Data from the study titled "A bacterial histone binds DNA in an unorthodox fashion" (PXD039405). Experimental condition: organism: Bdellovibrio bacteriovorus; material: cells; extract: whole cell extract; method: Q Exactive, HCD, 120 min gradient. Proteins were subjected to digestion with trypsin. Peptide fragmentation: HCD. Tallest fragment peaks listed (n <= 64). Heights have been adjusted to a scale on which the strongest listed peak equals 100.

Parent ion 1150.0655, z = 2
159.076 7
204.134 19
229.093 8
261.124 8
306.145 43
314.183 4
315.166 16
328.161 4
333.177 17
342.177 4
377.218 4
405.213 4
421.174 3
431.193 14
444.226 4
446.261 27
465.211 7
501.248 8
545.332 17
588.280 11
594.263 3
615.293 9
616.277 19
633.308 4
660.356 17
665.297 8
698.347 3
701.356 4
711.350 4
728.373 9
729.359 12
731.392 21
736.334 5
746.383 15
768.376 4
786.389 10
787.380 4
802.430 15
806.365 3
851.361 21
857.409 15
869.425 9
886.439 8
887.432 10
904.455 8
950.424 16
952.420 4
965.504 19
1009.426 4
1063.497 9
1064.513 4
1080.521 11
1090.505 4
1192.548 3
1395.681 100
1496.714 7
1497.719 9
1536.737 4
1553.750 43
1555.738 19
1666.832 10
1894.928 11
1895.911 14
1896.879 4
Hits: {"TGFVGGNLGTPFADYAADVIEGK": "70%", "TGFVGGNLGTPFADYAADVLEGK": "25%"}
The I/L forms fit the peaks equally well.
Measured neutral mass: 2298.116 Da
Explained peaks for the first candidate:
159.076 7 b2
204.134 19 y2
229.093 8 int. GGN
261.124 8 ?
306.145 43 b3
314.183 4 ?
315.166 16 y3-H2O
328.161 4 int. VGGN
333.177 17 y3
342.177 4 int. GGNL
377.218 4 a4
405.213 4 b4
421.174 3 int. ADYA
431.193 14 int. PFAD
444.226 4 b5-H2O
446.261 27 y4
465.211 7 ?
501.248 8 b6-H2O
545.332 17 y5
588.280 11 ?
594.263 3 ?
615.293 9 b7-H2O
616.277 19 b7-NH3
633.308 4 ?
660.356 17 y6
665.297 8 int. PFADYA
698.347 3 y13++
701.356 4 ?
711.350 4 ?
728.373 9 b8-H2O
729.359 12 b8-NH3
731.392 21 y7
736.334 5 ?
746.383 15 b8
768.376 4 y15-H2O++
786.389 10 ?
787.380 4 ?
802.430 15 y8
806.365 3 ?
851.361 21 ?
857.409 15 ?
869.425 9 ?
886.439 8 b10-H2O
887.432 10 b10-NH3
904.455 8 b10
950.424 16 ?
952.420 4 ?
965.504 19 ?
1009.426 4 ?
1063.497 9 y10-NH3
1064.513 4 ?
1080.521 11 y10
1090.505 4 ?
1192.548 3 ?
1395.681 100 y13
1496.714 7 y14
1497.719 9 y14 M+1
1536.737 4 ?
1553.750 43 y15
1555.738 19 ?
1666.832 10 y16
1894.928 11 y19
1895.911 14 ?
1896.879 4 ?